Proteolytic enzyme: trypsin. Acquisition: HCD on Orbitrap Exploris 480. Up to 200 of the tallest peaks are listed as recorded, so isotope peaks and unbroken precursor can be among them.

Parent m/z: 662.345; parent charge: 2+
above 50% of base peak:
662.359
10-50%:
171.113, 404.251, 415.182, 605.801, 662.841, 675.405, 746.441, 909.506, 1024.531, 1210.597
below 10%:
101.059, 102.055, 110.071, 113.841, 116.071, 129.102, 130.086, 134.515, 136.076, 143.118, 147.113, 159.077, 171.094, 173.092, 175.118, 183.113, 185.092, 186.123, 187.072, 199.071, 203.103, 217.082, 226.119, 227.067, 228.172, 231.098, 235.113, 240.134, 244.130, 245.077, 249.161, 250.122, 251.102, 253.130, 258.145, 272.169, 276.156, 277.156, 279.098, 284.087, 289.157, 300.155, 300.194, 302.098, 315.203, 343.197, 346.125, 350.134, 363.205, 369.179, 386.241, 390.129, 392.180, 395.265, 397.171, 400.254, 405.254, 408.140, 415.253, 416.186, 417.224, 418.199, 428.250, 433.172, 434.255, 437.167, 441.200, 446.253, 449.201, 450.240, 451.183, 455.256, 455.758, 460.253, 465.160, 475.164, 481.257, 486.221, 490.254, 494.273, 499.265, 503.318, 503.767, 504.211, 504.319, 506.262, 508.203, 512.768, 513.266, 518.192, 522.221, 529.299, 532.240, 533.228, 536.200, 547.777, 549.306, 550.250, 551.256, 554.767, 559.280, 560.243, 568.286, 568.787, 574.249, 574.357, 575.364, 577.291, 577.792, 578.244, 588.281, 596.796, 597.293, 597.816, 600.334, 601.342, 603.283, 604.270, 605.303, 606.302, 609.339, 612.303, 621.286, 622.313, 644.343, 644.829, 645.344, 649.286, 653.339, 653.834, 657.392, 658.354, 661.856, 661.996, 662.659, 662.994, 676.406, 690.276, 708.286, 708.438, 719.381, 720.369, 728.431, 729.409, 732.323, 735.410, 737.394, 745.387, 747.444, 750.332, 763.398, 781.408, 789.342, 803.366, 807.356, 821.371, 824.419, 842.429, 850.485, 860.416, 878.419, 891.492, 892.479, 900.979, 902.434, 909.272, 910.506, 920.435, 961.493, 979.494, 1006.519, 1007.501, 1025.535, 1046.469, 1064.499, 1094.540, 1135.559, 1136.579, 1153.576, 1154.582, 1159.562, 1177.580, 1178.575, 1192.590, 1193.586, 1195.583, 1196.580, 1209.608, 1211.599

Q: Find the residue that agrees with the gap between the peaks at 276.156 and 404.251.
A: Difference 128.095, in line with lysine (K) (residue mass 128.095).

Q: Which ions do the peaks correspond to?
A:
147.113: y1 +K
276.156: y2 +E
404.251: y3 +K
503.318: y4 +V
574.357: y5 +A
675.405: y6 +T
746.441: y7 +A
909.506: y8 +Y
455.256: y8²⁺
1024.531: y9 +D
512.768: y9²⁺
1153.576: y10 +E
577.291: y10²⁺
1210.597: y11 +G
605.801: y11²⁺
171.113: b2 +LG
300.155: b3 +E
415.182: b4 +D
578.244: b5 +Y
649.286: b6 +A
750.332: b7 +T
821.371: b8 +A
920.435: b9 +V
1177.580: b11 +KE
129.102: y1-H2O
130.086: y1-NH3
258.145: y2-H2O
386.241: y3-H2O
657.392: y6-H2O
728.431: y7-H2O
729.409: y7-NH3
891.492: y8-H2O
892.479: y8-NH3
446.253: y8-H2O²⁺
1006.519: y9-H2O
1007.501: y9-NH3
503.767: y9-H2O²⁺
1135.559: y10-H2O
568.286: y10-H2O²⁺
1192.590: y11-H2O
596.796: y11-H2O²⁺
397.171: b4-H2O
732.323: b7-H2O
902.434: b9-H2O
1159.562: b11-H2O
143.118: a2
550.250: a5
621.286: a6
653.339: precursor-H2O²⁺
159.077: GE-CO internal
173.092: AT internal
187.072: GE internal
217.082: ED-CO internal
226.119: ATA-H2O internal
227.067: ED-H2O internal
228.172: VK internal
244.130: ATA internal
245.077: ED internal
251.102: DY-CO internal
279.098: DY internal
284.087: GED-H2O internal
302.098: GED internal
343.197: ATAV internal
350.134: DYA internal
390.129: EDY-H2O internal
400.254: TAVK internal
408.140: EDY internal
428.250: AVKE internal
451.183: DYAT internal
465.160: GEDY internal
102.055: imm. E
136.076: imm. Y
277.156: y2 iso1
405.254: y3 iso1
416.186: b4 iso1
455.758: y8²⁺ iso1
504.319: y4 iso1
513.266: y9²⁺ iso1
551.256: a5 iso1
568.787: y10-H2O²⁺ iso1
575.364: y5 iso1
577.792: y10²⁺ iso1
597.293: y11-H2O²⁺ iso1
606.302: y11²⁺ iso1
676.406: y6 iso1
747.444: y7 iso1
910.506: y8 iso1
1025.535: y9 iso1
1154.582: y10 iso1
1178.575: b11 iso1
1193.586: y11-H2O iso1
1211.599: y11 iso1

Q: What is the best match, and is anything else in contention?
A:
1. LGEDYATAVKEK (confident, 99%)

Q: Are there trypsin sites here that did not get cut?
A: The sequence shows 1: after K10.